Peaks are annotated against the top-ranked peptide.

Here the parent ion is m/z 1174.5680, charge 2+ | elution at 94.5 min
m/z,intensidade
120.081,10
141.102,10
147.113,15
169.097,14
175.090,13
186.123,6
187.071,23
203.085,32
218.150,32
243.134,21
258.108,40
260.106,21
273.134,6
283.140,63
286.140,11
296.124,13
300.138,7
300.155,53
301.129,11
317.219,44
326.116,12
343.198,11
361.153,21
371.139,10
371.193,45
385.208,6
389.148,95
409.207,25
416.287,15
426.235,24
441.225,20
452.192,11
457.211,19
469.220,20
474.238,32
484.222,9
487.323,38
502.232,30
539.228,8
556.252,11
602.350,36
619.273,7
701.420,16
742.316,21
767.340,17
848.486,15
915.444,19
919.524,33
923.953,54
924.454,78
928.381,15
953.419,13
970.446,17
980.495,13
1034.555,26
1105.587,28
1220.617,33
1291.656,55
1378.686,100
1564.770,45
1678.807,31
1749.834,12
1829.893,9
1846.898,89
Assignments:
147.11,y1
218.15,y2
317.22,y3
416.29,y4
487.32,y5
602.35,y6
701.42,y7
848.49,y8
919.52,y9
1034.56,y10
1105.59,y11
1220.62,y12
1291.66,y13
1378.69,y14
1564.77,y15
1678.81,y16
1749.83,y17
1846.90,y18
923.95,y18++
980.50,y19++
203.09,b2
260.11,b3
389.15,b4
502.23,b5
970.45,b9
915.44,y18-NH3++
371.14,b4-H2O
484.22,b5-H2O
767.34,b8-NH3
953.42,b9-NH3
175.09,a2
361.15,a4
474.24,a5
141.10,internal-PA-CO
169.10,internal-PA
187.07,internal-GE
243.13,internal-EL
258.11,internal-AGE
273.13,internal-NW-CO
283.14,internal-PAN
286.14,internal-VDA
300.16,internal-GEL
301.13,internal-NW
371.19,internal-AGEL
385.21,internal-VDAV
469.22,internal-PANW
556.25,internal-PANWS
120.08,imm(F)
924.45,y18++ isotope
Call: MAGELPANWSADADAFVDAVVAK, 0.99
Mods: none; Elemental formula: C104H158N26O34S; Share of listed intensity explained: 88%; Taxon: Candidatus Thiodictyon; Measured neutral mass: 2347.121 Da; Residues whose order the peaks leave open: M1-A2

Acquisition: The sample under study is from Candidatus Thiodictyon syntrophicum str. Cad16. Cell pellets lysed in sodium deoxycholate, sonicated, digested with iST kit; nanoLC C18 column, Q Exactive DDA, label-free quantification with MaxQuant. Experimental condition: strain: Cad16T; genome: GCA_002813775.1; material: cells from in situ dialysis bag culture; medium: autotrophic Pfennig's medium II; setting: Lake Cadagno chemocline, in situ. Digestion: trypsin. The fragmentation method was HCD, and the measurements were made on Q Exactive.